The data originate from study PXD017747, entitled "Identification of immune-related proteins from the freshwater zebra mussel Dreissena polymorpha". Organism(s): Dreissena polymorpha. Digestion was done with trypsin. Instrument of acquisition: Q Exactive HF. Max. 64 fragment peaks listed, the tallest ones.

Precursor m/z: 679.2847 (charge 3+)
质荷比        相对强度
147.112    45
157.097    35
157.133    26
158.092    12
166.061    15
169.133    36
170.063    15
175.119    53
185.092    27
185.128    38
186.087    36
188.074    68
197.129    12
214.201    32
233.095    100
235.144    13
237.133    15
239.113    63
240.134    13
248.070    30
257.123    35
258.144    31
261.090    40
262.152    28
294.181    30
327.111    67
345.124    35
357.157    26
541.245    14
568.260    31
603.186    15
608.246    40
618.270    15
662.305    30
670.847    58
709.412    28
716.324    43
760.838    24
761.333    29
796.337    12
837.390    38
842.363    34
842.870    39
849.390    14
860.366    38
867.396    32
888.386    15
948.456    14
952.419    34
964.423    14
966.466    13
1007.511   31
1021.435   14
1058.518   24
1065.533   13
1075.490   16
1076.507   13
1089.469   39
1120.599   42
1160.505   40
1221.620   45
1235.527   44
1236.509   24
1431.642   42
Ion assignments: [(147.11, "y1 +K"), (568.26, "y4 +YEE"), (860.37, "y6 +YE"), (1075.49, "y8 +SK"), (1235.53, "y9 +C(cam)"), (618.27, "y9++"), (1431.64, "y11 +PV"), (716.32, "y11++"), (796.34, "y12++ +C(cam)"), (888.39, "y14++ +PS"), (261.09, "b2 +ME"), (258.14, "y2-H2O"), (842.36, "y6-H2O"), (233.10, "a2"), (327.11, "PSC(cam)-H2O internal"), (345.12, "PSC(cam) internal"), (357.16, "C(cam)PV internal"), (541.25, "PSC(cam)PV internal")]
Hits:
#1 MEPSC(cam)PVC(cam)SKYEYEEK [very strong, 99%]
Elemental formula: C86H130N20O31S3; Precursor error: -2.5 ppm; Matched intensity: 33%; Bonds covered: 8 of 15; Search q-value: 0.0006; Protein match: C1q domain-containing protein (DPMN_135949, A0A9D4JG89); Organism: Dreissena polymorpha; Neutral mass: 2034.832 Da; Cleavage: one end was not made by the enzyme; Residues whose order the peaks leave open: M1-E2, P3-S4, P6-V7, S9-K10, Y11-E12, Y13-E15